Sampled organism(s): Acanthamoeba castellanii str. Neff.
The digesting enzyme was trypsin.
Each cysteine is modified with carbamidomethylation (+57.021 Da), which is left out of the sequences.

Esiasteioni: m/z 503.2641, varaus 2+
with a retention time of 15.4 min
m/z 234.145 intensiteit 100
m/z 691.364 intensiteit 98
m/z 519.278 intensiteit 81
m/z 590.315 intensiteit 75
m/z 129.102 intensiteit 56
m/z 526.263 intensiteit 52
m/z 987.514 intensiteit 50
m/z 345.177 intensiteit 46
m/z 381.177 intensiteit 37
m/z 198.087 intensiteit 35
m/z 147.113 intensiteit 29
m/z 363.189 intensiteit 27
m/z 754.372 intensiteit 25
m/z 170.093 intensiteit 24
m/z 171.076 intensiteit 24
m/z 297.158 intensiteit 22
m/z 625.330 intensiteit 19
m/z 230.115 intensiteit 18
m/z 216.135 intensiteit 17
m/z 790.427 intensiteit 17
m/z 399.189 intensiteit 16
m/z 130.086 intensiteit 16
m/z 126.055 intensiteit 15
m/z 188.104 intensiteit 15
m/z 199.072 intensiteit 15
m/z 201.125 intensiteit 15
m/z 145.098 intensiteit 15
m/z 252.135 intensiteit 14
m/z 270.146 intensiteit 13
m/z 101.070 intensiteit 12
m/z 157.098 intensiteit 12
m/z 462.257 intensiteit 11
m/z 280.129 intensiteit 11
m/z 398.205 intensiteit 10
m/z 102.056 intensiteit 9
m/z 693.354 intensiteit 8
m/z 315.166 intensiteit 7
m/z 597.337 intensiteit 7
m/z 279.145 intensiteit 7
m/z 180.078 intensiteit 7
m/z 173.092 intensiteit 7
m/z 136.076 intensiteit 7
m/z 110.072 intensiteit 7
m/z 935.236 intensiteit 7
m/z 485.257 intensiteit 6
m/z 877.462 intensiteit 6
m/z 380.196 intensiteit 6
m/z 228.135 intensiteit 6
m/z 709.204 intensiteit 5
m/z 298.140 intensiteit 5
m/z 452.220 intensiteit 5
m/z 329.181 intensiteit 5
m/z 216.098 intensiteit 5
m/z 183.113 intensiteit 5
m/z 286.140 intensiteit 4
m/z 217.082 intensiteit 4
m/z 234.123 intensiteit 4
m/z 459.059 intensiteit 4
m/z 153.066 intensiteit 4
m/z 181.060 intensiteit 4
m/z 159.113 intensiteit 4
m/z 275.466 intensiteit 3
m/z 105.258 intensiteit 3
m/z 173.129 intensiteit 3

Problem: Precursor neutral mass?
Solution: 1004.514 Da; that is (m/z − 1.00728) times 2.

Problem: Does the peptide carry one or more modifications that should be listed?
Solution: No modifications to list.

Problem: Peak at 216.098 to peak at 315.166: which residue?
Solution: The gap equals 99.068 and corresponds to valine (V), which has a residue mass of 99.068.

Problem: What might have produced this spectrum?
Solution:
1) QSVTAGVESK 99%

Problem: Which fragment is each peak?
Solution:
mz,ion
101.070,a1
102.056,imm E
129.102,y1-H2O
130.086,y1-NH3
145.098,int TA-CO
147.113,y1
157.098,int GV
173.092,int TA
173.129,int VT-CO
183.113,int VT-H2O
188.104,a2
198.087,b2-H2O
199.072,b2-NH3
201.125,int VT
216.098,b2
216.135,y2-H2O
217.082,int ES
228.135,int AGV
230.115,int TAG
234.145,y2
286.140,int GVE
297.158,b3-H2O
298.140,b3-NH3
315.166,b3
329.181,int VTAG
345.177,y3-H2O
363.189,y3
398.205,b4-H2O
399.189,b4-NH3
462.257,y4
519.278,y5
526.263,b6-H2O
590.315,y6
625.330,b7-H2O
691.364,y7
754.372,b8-H2O
790.427,y8
877.462,y9

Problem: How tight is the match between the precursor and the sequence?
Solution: With a calculated m/z of 503.2642, the error comes to -0.2 ppm.

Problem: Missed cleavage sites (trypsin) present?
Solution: No.

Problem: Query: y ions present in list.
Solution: y1, y2, y3, y4, y5, y6, y7, y8 and y9.